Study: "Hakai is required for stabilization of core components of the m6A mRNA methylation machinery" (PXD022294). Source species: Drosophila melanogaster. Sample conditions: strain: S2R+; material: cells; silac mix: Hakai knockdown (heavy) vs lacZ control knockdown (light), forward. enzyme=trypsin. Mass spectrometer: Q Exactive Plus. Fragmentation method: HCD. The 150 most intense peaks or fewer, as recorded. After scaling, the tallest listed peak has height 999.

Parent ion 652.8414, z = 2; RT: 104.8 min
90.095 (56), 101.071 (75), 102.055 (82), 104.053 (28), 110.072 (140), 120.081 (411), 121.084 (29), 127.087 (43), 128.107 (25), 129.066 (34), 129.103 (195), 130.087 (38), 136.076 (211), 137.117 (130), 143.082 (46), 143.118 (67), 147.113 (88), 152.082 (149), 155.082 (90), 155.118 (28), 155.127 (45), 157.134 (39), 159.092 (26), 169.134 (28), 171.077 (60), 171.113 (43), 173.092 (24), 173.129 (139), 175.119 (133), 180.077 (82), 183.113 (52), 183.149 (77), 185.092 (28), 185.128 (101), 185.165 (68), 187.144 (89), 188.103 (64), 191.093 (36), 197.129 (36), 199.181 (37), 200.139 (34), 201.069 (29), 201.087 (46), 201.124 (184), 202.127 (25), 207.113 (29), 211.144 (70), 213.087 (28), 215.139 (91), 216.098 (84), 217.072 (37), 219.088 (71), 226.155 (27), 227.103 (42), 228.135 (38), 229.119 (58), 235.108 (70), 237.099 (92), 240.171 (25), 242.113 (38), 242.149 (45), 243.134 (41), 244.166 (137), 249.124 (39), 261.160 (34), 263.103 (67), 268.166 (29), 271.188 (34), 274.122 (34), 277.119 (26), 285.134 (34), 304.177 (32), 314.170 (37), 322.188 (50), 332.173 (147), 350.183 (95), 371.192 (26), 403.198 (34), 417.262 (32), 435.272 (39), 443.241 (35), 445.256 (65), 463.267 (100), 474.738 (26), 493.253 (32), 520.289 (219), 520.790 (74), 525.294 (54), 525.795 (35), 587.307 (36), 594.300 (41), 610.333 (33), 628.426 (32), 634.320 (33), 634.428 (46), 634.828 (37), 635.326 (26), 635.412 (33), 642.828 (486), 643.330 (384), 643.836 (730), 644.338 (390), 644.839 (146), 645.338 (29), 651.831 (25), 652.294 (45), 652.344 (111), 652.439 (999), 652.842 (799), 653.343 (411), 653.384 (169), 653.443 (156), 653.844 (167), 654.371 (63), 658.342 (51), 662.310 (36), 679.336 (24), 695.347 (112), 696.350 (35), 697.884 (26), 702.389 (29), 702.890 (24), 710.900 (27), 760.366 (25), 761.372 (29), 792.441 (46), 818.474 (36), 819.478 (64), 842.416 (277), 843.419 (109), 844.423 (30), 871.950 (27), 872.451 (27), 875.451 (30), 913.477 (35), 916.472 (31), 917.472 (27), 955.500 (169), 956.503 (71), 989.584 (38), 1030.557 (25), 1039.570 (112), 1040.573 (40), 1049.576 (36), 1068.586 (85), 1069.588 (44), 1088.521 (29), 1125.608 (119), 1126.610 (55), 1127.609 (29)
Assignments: imm. H (110.072); imm. F (120.081); imm. F 13C (121.084); a1 (152.082); y1 (175.119); b1 (180.077); b2-H2O (219.088); b2 (237.099); a3 (322.188); b3-H2O (332.173); b3 (350.183); a4 (435.272); b4-H2O (445.256); b4 (463.267); y4 (493.253); y5 (594.300); b5 (610.333); prec-H2O++ (643.836); prec-H2O++ 13C (644.338); prec-H2O++ 13C2 (644.839); prec-H2O++ 13C3 (645.338); prec++ (652.842); prec++ 13C (653.343); prec++ 13C2 (653.844); y6 (695.347); y6 13C (696.350); y7 (842.416); y7 13C (843.419); y7 13C2 (844.423); y8 (955.500); y8 13C (956.503); y9 (1068.586); y9 13C (1069.588); y10 (1125.608); y10 13C (1126.610); y10 13C2 (1127.609)
Candidates, best first:
  (ac)-HGLIFTTGFNR 85%
Modified residues: acetylation on the N-terminus | Elemental formula: C60H89N17O16 | Monoisotopic mass: 1303.6673 Da | Mass error: +0.7 ppm | Share of listed intensity explained: 41% | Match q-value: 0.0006 | Neutral mass: 1303.668 Da